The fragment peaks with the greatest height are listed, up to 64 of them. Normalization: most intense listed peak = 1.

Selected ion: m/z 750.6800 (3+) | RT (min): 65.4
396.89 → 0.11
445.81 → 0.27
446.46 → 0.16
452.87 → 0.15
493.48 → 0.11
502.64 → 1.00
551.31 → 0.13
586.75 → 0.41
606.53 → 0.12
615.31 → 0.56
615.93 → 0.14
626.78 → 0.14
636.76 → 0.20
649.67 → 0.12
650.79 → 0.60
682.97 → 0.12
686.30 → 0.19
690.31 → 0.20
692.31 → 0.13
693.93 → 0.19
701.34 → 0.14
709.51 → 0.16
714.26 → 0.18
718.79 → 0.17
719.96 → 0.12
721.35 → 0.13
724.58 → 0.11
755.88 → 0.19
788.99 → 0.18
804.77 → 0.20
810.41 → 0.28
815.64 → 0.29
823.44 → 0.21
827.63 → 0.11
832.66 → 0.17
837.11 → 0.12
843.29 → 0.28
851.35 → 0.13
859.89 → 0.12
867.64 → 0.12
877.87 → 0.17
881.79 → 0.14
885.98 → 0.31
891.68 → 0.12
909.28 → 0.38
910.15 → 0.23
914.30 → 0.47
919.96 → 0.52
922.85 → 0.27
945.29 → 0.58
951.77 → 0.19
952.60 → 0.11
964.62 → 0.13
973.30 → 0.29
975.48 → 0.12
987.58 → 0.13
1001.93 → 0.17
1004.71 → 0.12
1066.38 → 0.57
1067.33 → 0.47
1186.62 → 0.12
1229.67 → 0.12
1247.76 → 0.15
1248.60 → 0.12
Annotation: 445.81 = b8^2; 502.64 = b9^2; 586.75 = b11^2; 615.31 = b12^2; 650.79 = b13^2; 692.31 = b6; 721.35 = y8; 851.35 = b17^2; 909.28 = b18^2; 973.30 = b20^2; 1066.38 = b22^2
Assignment: HSDRPVVVLPAGADDDGDAGGET
Confidence: 99%
Other candidates: none in contention
Modifications: none | Calculated monoisotopic mass: 2249.0196 Da | Share of listed intensity explained: 31% | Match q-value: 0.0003 | Neutral mass: 2249.018 Da

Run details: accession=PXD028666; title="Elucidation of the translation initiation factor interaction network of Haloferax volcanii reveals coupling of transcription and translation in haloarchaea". In terms of species, the sample is from Haloferax volcanii. The sample: material: cytoplasmic extract, nickel affinity eluate; extract: His6-tag co-affinity isolation, tryptic digest. Protease: trypsin. How were the spectra acquired? On LTQ Orbitrap Velos, using CID. MS2 resolution: low (0.5 m/z tolerance).